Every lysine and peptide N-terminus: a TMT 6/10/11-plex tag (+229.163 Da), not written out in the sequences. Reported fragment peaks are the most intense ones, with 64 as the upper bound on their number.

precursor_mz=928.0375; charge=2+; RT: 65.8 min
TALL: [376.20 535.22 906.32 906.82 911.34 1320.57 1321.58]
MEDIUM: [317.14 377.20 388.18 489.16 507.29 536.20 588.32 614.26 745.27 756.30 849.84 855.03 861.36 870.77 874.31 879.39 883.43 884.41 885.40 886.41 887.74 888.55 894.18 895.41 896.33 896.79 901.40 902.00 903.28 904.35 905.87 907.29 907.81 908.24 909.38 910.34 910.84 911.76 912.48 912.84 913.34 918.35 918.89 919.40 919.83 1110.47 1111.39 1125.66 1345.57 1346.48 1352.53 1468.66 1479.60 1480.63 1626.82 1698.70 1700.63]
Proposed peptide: SAFPIGSSGFSLVK
Reliability: highly likely
Lower-ranked matches: none in contention
Molecular formula: C81[13C]8H141N17[15N]2O23
Monoisotopic mass: 1854.0657 Da
Protein match: Nuclear pore complex protein Nup153 (NUP153, P49790)
Residues: 154-167
Species: Homo sapiens
Precursor neutral mass: 1854.060 Da
Peptide ends: one end was not made by the enzyme
Residues whose order the peaks leave open: P4-I5, G6-S8, G9-S11, L12-V13
Annotated peaks: y1 = 376.20 | y3 = 588.32 | y6 = 879.39 | y9 = 1110.47 | y11 = 1320.57 | b1 = 317.14 | b2 = 388.18 | b3 = 535.22 | b5 = 745.27 | b13 = 1479.60 | b4-H2O = 614.26 | a3 = 507.29 | y6-H2O or a7 = 861.36 | precursor-H2O++ = 919.40 | y1 M+1 = 377.20 | b3 M+1 = 536.20 | y11 M+1 = 1321.58 | b13 M+1 = 1480.63

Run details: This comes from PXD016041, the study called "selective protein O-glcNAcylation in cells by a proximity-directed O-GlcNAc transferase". Origin (species): Homo sapiens. The proteins had been digested by trypsin. Run on LTQ Orbitrap, fragmented with CID. MS2 resolution: low (0.5 m/z tolerance).